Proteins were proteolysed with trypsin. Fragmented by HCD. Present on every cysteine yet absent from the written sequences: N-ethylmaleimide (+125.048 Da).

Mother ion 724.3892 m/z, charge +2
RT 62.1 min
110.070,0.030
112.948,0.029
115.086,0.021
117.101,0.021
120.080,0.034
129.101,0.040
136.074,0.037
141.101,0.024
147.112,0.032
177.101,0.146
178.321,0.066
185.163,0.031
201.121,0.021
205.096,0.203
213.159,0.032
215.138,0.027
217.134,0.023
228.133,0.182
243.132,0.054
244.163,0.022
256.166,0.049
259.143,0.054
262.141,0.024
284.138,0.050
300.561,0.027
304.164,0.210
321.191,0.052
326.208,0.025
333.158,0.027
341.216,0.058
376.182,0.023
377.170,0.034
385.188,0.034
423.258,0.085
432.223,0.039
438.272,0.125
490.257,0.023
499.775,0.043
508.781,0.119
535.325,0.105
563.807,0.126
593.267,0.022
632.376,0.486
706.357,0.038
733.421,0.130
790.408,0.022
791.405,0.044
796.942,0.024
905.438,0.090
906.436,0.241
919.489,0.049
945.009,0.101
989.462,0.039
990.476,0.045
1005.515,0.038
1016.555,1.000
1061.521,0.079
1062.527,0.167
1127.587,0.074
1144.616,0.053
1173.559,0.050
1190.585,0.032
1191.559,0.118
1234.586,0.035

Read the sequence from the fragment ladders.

Precursor m/z = 724.3892, charge = 2+, neutral mass = 1446.764 Da.

y ions: C-terminus first, starting mass water plus a proton (19.018):
y1 147.112: +128.094 = K
y2 244.163: +97.051 = P
y3 341.216: +97.053 = P
y4 438.272: +97.056 = P
y5 535.325: +97.053 = P
y6 632.376: +97.051 = P
y7 733.421: +101.045 = T
y8 919.489: +186.068 = W
y9 1016.555: +97.066 = P
y10 1144.616: +128.061 = Q
MH+ - last y ion: 303.16 = perhaps F + R, or M(+15.99) + R (order unknown)

Stepping through the b ions from the N-terminus, beginning from a proton (1.007):
b2 205.096: +204.089 = perhaps F + G (order unknown)
b3 304.164: +99.068 = V
b4 432.223: +128.059 = Q

From these steps alone: <204.089>VQPWTPPPPPK.

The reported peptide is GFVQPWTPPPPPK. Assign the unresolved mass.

GF weighs 204.090, for the gap of 204.089.
Calculated mass 1446.766 Da; observed 1446.764 Da.

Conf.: very high, 99%
Interpreted peaks: 147.112 is y1, 244.163 is y2, 341.216 is y3, 438.272 is y4, 535.325 is y5, 632.376 is y6, 733.421 is y7, 919.489 is y8, 1016.555 is y9, 508.781 is y9++, 1144.616 is y10, 205.096 is b2, 304.164 is b3, 432.223 is b4, 129.101 is y1-H2O, 499.775 is y9-H2O++, 1127.587 is y10-NH3, 563.807 is y10-H2O++, 177.101 is a2, 228.133 is int. VQ, 284.138 is int. PW, 385.188 is int. PWT, 120.080 is immonium F